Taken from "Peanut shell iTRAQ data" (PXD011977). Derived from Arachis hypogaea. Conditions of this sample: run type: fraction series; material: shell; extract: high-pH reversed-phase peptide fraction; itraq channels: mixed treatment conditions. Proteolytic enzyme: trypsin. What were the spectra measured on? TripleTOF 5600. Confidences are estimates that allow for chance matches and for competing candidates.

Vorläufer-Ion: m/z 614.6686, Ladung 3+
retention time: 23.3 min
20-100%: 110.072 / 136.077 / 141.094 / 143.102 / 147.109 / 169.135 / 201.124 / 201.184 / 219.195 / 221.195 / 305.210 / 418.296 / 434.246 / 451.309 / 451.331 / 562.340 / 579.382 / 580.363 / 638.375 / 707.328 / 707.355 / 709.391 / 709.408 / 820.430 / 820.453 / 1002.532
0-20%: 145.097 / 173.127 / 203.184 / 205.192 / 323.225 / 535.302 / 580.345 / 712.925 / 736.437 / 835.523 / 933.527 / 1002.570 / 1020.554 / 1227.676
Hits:
1. (itraq8)-ETGDILSLEEK(itraq8) (prob. 99%)
Modified residues: an iTRAQ 8-plex tag on the N-terminus and an iTRAQ 8-plex tag on K11
Formula: C66[13C]14H136N18[15N]2O28
Precursor error: -21.9 ppm
Intensity explained: 22%
Cleavages seen: 7 of 10
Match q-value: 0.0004
Interpreted peaks: 535.30: b2, 562.34: y2-H2O, 580.36: y2, 707.36: b4, 709.41: y3, 820.43: b5, 933.53: b6, 1002.53: b7-H2O, 1020.55: b7